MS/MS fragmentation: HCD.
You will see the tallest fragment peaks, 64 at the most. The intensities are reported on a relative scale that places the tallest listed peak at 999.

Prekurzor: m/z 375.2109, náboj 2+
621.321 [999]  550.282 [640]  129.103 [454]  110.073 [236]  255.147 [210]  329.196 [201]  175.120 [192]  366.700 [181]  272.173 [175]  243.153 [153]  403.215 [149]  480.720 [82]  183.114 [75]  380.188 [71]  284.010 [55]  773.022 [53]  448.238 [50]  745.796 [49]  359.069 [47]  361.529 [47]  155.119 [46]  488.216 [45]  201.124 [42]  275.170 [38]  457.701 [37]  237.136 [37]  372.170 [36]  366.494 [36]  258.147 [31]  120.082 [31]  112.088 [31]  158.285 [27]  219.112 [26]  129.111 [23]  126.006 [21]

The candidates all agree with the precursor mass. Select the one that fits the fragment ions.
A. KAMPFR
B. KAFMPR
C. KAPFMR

Selected: B, KAFMPR. Ion types: b and y; matched: 3 for A, 5 for B and 3 for C.

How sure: 0.99
Ions assigned: 112.088 [R-NH3 immonium], 120.082 [F immonium], 175.120 [y1+], 183.114 [b2-NH3+], 255.147 [y2-NH3+], 272.173 [y2+], 329.196 [b3-H2O+], 366.700 [precursor-NH3++], 403.215 [y3+], 550.282 [y4+], 621.321 [y5+]